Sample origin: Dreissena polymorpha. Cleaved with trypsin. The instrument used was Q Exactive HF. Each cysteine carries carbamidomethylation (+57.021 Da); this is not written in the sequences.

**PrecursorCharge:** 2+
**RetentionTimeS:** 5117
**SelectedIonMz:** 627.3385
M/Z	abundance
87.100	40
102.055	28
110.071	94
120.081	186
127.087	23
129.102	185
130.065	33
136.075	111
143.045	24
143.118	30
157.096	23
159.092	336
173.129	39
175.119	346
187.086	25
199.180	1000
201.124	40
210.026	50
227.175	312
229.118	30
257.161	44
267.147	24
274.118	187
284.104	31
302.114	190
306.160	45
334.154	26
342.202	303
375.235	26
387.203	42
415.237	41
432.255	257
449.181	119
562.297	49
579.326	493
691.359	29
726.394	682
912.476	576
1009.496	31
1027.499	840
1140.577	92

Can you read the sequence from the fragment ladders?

The precursor at m/z 627.3385, charge 2+, has a neutral mass of 1252.662 Da.

y series, read from the C-terminus, beginning at water plus a proton (19.018):
y1 175.119: +156.101 = R
y3 375.235: +200.116 = possibly L/I + S, or T + V (order not shown)
y4 432.255: +57.020 = G
y5 579.326: +147.071 = F
y6 726.394: +147.068 = F
y7 912.476: +186.082 = W
y8 1027.499: +115.023 = D
y9 1140.577: +113.078 = L/I
MH+ minus the last y ion: 113.09 = L/I

b ions in order from the N-terminus, measured from a proton (1.007):
b2 227.175: +226.168 = maybe L/I + L/I
b3 342.202: +115.027 = D

These steps get as far as LLDWFFG<200.116>R, leaving the gaps open. L stands for leucine or isoleucine, which have the same mass.

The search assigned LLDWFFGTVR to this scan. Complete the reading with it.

TV weighs 200.116, for the gap of 200.116.
Its calculated mass is 1252.660 Da, and the precursor gives 1252.662.

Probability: 0.99
Labelled peaks: 199.18 (a2) | 1027.50 (y8) | 726.39 (y6) | 912.48 (y7) | 579.33 (y5) | 175.12 (y1) | 159.09 (imm(W)) | 227.18 (b2) | 342.20 (b3) | 432.26 (y4) | 302.11 (int. DW) | 274.12 (int. DW-CO) | 120.08 (imm(F)) | 449.18 (int. DWF) | 1140.58 (y9) | 562.30 (y5-NH3) | 306.16 (int. WF-CO) | 257.16 (y2-NH3) | 201.12 (int. TV) | 173.13 (int. TV-CO) | 1009.50 (y8-H2O) | 229.12 (int. LD) | 375.24 (y3) | 334.15 (int. WF)